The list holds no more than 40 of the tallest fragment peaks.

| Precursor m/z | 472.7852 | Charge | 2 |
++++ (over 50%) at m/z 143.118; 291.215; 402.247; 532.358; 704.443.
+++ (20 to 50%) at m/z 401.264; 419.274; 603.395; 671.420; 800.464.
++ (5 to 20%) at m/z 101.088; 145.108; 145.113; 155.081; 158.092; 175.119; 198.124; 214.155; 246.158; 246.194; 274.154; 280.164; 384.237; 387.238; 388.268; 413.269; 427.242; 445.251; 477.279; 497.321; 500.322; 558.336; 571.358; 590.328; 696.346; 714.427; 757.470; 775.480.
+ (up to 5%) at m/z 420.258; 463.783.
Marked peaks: cleaved tag = 145.108 | y1-17 = 158.092 | y1 = 175.119 | y2 = 246.158 | b1 = 274.154 | b2 = 387.238 | y4-18 = 427.242 | y4 = 445.251 | precursor-18^2 = 463.783 | b3 = 500.322 | y5 = 558.336 | b4 = 571.358 | y6 = 671.420
ID: [iTRAQ4plex]-ELIAQAR
How sure: 0.99
Elemental formula: C38[13C]3H73N12[15N]O12 | Calculated mass: 943.5573 Da | Mass error: -1.5 ppm | Share of listed intensity explained: 18% | Backbone bonds with an ion: 6 of 6 | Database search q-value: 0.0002 | Source protein: Laminin subunit alpha-5 (LAMA5, O15230) | Taxon: Homo sapiens | Observed mass: 943.556 Da

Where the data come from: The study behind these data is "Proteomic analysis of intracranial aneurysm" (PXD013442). The origin of the sample is Homo sapiens. Recorded for this sample: material: brain vessel tissue; groups in itraq mix: control and three intracranial aneurysm subgroups (pooled). Protein cleavage by trypsin. Tandem mass spectra were obtained on LTQ Orbitrap by means of HCD fragmentation.